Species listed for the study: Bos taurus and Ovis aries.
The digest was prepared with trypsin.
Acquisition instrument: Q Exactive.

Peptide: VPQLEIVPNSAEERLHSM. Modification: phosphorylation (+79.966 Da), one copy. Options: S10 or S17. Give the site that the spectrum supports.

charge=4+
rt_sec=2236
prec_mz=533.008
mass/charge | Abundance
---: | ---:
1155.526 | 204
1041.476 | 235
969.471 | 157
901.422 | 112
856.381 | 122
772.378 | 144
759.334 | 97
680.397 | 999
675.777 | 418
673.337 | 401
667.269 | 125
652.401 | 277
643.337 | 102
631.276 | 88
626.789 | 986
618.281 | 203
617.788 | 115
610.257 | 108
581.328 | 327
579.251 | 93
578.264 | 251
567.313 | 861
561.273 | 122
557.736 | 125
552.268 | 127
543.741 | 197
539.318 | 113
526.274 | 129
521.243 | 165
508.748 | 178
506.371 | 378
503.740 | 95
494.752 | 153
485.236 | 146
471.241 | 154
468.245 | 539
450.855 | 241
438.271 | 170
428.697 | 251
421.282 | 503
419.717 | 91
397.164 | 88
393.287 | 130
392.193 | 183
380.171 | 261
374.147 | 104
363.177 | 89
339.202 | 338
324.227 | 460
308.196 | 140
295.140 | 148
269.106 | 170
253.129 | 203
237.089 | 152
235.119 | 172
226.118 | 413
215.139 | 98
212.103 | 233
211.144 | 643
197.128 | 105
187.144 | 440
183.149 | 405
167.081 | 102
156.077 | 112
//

Compatible with y2+ at 237.089, y6+ at 772.378 and y7+ at 901.422: S10. Not compatible: S17. Modification site S10, peptide VPQLEIVPNS[Phospho]AEERLHSM.

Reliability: almost certain
Peak identities: b2+ 197.128; y4-H2O++ 235.119; y2+ 237.089; int. PQL 339.202; y3+ 374.147; b4+ 438.271; y11+++ 450.855; int. PQLE 468.245; y9-H3PO4++ 521.243; a5+ 539.318; b5+ 567.313; y10-H3PO4++ 578.264; int. PQLEI 581.328; y11-H3PO4++ 626.789; y5+ 643.337; a6+ 652.401; y11-NH3++ 667.269; y11++ 675.777; b6+ 680.397; y6+ 772.378; y7+ 901.422; y9-H3PO4+ 1041.476; y10-H3PO4+ 1155.526